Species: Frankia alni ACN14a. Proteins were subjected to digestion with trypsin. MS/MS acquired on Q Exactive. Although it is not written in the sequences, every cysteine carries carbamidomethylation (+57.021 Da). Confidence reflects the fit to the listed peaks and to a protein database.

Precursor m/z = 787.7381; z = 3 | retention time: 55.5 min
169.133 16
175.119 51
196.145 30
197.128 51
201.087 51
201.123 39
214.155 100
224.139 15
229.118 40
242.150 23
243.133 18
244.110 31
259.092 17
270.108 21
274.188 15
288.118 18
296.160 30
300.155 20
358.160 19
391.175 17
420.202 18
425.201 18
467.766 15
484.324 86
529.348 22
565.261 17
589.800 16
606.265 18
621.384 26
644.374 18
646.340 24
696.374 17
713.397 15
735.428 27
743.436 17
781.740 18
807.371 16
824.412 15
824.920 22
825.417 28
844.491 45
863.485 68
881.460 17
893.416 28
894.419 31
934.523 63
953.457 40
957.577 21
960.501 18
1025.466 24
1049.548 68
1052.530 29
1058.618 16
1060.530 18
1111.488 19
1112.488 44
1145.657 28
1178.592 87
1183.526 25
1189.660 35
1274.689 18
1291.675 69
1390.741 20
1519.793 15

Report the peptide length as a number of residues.
It has 22 residues.

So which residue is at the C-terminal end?
The residue is arginine (R).

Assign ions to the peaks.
[(175.12, "y1 +R"), (274.19, "y2 +V"), (484.32, "y4 +PI"), (621.38, "y5 +H"), (735.43, "y6 +N"), (863.49, "y8 +GA"), (934.52, "y9 +A"), (467.77, "y9^2"), (1049.55, "y10 +D"), (1178.59, "y11 +E"), (589.80, "y11^2"), (1291.68, "y12 +I"), (646.34, "y12^2"), (1390.74, "y13 +V"), (1519.79, "y14 +E"), (824.92, "y15^2 +E"), (881.46, "y16^2 +L"), (960.50, "y18^2 +SA"), (1060.53, "y20^2 +AE"), (242.15, "b2 +QI"), (224.14, "b2-H2O"), (296.16, "b3-NH3"), (425.20, "b4-NH3"), (824.41, "b8-H2O"), (953.46, "b9-H2O"), (1052.53, "b10-H2O"), (214.16, "a2"), (781.74, "parent-H2O^3"), (201.09, "internal-AE"), (201.12, "internal-EV-CO"), (229.12, "internal-EV"), (243.13, "internal-LE"), (259.09, "internal-EE"), (270.11, "internal-AES-H2O"), (288.12, "internal-AES"), (358.16, "internal-EEV"), (420.20, "internal-ANHP"), (825.42, "y15^2 isotope")]

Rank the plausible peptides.
QIAESALEEVIEDAGANHPIVR (prob. 0.99)

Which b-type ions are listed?
b2.